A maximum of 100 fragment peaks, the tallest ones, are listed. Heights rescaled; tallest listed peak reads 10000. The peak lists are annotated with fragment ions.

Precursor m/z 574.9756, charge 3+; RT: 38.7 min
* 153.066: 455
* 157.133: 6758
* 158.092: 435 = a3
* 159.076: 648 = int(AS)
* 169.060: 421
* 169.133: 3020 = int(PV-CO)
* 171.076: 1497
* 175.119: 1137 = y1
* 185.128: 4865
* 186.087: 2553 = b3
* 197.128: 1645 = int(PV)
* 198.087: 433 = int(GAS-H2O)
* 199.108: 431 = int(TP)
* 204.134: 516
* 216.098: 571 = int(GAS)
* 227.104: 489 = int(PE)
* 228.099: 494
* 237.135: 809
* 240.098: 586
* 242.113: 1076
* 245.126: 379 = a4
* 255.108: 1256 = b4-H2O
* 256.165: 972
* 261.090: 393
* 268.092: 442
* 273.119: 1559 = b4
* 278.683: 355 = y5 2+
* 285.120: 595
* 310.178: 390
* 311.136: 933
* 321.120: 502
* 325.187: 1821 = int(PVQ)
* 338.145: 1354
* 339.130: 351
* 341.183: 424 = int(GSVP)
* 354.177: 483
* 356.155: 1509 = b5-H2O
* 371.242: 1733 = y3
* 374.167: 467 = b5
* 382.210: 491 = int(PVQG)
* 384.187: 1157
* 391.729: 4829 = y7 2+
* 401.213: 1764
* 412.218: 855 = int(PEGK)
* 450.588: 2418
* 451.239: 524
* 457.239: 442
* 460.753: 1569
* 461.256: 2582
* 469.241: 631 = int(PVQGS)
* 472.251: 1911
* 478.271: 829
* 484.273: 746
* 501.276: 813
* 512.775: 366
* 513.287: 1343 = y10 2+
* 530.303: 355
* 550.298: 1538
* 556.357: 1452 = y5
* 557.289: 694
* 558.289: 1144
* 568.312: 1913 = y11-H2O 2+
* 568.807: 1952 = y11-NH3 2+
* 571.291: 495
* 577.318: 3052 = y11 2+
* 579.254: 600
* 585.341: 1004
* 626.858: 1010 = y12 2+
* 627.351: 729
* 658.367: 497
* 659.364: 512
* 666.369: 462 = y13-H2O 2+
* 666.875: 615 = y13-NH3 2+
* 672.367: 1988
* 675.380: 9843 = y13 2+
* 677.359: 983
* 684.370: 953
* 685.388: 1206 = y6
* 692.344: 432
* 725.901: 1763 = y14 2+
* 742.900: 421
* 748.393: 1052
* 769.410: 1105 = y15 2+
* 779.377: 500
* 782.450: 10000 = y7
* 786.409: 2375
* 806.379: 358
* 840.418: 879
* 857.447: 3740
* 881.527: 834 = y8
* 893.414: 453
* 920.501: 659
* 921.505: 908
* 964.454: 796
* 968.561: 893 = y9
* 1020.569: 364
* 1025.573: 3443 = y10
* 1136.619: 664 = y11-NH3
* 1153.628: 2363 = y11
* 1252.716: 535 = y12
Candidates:
1. GGASTPVQGSVPEGKPVR	almost certain
Mods: none
Mass error: -0.6 ppm
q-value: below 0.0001
Observed mass: 1721.905 Da

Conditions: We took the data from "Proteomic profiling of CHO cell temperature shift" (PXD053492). Organism of origin: Cricetulus griseus. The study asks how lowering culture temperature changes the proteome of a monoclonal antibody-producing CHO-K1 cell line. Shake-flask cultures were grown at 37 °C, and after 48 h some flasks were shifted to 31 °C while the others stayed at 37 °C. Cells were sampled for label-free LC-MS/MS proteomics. Experimental condition: strain: CHO-K1 (monoclonal antibody producing); material: cells; medium: SFM-II; treatment: 37 °C (no shift). Digest: trypsin. Fragmentation: HCD; instrument: Orbitrap Eclipse.